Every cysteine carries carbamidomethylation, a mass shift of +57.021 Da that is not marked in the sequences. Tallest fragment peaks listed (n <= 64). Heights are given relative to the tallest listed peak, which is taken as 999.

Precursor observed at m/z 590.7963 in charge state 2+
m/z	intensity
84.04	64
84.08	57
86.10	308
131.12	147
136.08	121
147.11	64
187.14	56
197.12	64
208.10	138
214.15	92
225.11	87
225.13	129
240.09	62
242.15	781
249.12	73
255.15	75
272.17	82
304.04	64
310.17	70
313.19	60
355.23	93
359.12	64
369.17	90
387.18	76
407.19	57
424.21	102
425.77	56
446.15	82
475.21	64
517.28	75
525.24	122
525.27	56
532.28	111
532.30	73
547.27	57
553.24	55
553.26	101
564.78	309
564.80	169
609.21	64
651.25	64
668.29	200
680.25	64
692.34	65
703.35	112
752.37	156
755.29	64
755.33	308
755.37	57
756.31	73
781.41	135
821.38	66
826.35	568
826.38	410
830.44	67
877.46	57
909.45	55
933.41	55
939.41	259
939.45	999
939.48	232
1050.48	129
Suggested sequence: LQIASDENYK (99%)
Molecular formula: C51H81N13O19
Calculated monoisotopic mass: 1179.5772 Da
Precursor mass error: +0.7 ppm
Cleavages seen: 8 of 9
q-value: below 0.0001
From protein: Spectrin alpha chain, non-erythrocytic 1 (SPTAN1, Q13813)
Measured neutral mass: 1179.578 Da
Stretches of unproven order: L1-Q2
Fragment matches: 147.11 [y1], 310.17 [y2], 424.21 [y3], 553.26 [y4], 668.29 [y5], 755.33 [y6], 826.35 [y7], 939.45 [y8], 242.15 [b2], 355.23 [b3], 407.19 [y3-NH3], 651.25 [y5-NH3], 1050.48 [y9-NH3], 525.24 [y9-H2O++], 214.15 [a2], 359.12 [internal-DEN], 446.15 [internal-SDEN], 84.04 [E-H2O immonium], 86.10 [L/I immonium], 136.08 [Y immonium]

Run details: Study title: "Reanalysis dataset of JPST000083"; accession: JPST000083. The biological material was derived from Homo sapiens. The sample: strain: 414C2 induced pluripotent stem cell line; material: cells. The proteins were cleaved with trypsin. Mass spectrometer: TripleTOF 5600.